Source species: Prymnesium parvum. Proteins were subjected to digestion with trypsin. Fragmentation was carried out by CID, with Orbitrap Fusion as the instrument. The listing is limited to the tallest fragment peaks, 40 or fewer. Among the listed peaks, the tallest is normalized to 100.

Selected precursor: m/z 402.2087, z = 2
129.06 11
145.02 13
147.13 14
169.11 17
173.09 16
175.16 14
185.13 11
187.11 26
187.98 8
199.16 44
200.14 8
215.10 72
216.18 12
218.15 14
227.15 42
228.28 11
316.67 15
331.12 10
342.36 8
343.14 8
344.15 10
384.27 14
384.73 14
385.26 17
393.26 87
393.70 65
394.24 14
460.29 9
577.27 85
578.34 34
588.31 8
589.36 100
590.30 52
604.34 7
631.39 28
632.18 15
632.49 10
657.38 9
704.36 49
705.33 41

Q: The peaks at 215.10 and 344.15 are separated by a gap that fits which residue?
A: The gap comes to 129.05. The residue that fits is glutamate (E), residue mass 129.04.

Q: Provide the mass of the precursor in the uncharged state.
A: Result 802.403 Da; calc: (m/z − 1.00728) × 2.

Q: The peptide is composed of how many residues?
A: Peptide length = 7 residues.

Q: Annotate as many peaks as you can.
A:
  187.11 a_2
  200.14 y_2-H2O
  215.10 b_2
  218.15 y_2
  344.15 b_3
  393.70 precursor-NH3 2+
  460.29 y_4
  704.36 y_6

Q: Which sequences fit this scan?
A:
1. VDEEIAK (90%)
2. VEDELAK (10%)
More than one sequence is compatible with the scan.

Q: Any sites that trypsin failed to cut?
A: None.

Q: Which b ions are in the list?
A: b2 and b3.

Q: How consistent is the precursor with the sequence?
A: Against the calculated m/z of 402.2109, the error is -5.5 ppm.

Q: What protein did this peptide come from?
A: Kinesin motor domain-containing protein (AB1Y20_009661, A0AB34K2N5), residues 926 to 932 (other genes whose proteins hold it: 1).